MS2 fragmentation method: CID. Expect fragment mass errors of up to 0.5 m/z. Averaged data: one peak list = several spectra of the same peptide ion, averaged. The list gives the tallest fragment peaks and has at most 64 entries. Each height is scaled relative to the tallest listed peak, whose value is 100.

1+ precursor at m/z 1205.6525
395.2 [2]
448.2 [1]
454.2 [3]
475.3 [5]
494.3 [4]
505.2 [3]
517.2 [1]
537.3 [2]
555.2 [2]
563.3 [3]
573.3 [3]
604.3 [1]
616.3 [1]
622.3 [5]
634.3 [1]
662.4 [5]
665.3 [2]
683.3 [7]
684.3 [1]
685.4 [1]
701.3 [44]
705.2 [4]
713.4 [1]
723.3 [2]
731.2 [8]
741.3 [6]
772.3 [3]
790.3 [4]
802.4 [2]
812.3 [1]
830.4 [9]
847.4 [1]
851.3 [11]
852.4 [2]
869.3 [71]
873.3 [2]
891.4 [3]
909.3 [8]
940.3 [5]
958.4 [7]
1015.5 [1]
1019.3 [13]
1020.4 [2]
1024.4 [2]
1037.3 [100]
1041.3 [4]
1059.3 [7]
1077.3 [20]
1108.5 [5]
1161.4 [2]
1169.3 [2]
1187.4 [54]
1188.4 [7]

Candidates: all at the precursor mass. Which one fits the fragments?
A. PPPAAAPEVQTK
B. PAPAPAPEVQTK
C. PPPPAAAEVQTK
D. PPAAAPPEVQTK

B, that is, PAPAPAPEVQTK. Matched ions (b and y): 10 for A, 13 for B, 7 for C and 11 for D.

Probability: 0.99
Interpreted peaks: y6+ = 701.3, y8+ +PA = 869.3, y10+ +PA = 1037.3, b9+ = 830.4, y8-H2O+ = 851.3, y10-H2O+ = 1019.3, prec-H2O+ = 1187.4, y8-H2O+ M+1 = 852.4, y10-H2O+ M+1 = 1020.4